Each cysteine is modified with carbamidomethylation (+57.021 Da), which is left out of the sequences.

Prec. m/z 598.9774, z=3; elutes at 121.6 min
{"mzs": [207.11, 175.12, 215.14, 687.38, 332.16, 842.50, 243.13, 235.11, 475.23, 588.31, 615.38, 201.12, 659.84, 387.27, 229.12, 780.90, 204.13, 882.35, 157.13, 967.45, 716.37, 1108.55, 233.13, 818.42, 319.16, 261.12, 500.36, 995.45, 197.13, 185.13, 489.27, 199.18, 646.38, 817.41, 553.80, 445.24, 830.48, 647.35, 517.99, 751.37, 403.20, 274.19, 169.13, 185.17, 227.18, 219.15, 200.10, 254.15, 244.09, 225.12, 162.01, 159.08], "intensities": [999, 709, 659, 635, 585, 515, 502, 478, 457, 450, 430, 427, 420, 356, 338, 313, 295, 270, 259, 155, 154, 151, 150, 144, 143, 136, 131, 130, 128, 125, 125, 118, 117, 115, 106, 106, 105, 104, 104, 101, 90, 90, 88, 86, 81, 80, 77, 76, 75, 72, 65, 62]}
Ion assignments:
175.12 → y1 +R
274.19 → y2 +V
387.27 → y3 +L
500.36 → y4 +I
615.38 → y5 +D
830.48 → y7 +SQ
1108.55 → y9 +YD
243.13 → b2 +EL
687.38 → b6
225.12 → b2-H2O
215.14 → a2
Peptide call: ELPYALYDSQDILVR
Chance of being right: 0.99
Backbone bonds with an ion: 8 of 14
Protein match: Limiting CO2-inducible protein B/C beta carbonyic anhydrase domain-containing protein (THAPSDRAFT_bd1766, B8LE18)
Residues: 342-356
Order not fixed by the main ion series: E1-L2, P3-L6, Y7-D8, S9-Q10
Probable second peptide in the scan: LAM(+15.99)LAAAGFLAQEAVDGK (3+, m/z 597.98): b2 185.13, y2 204.13, y3 319.16, b3 332.16, y5 489.27, y8 817.41

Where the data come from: The study asks how marine diatoms respond at the proteome level to scarce zinc and cobalt, and identifies two Zn/Co responsive proteins (ZCRP-A and ZCRP-B). In this dataset, Thalassiosira pseudonana cultures grown with added zinc (no cobalt) or with a range of added cobalt (no zinc) were analysed by label-free global proteomics. Log-phase biomass pooled from duplicate cultures; SDS/HEPES lysis, DTT/iodoacetamide, magnetic bead (SP3-like) cleanup, overnight trypsin digestion; reverse-phase LC-MS/MS on a Q Exactive, technical triplicate injections, spectral counting. Experimental condition: organism: Thalassiosira pseudonana; strain: CCMP1335; material: whole cells; treatment: cobalt added (no zinc); time: log phase; medium: EDTA-buffered trace metal seawater medium. The sample was digested using trypsin. The data come from Q Exactive.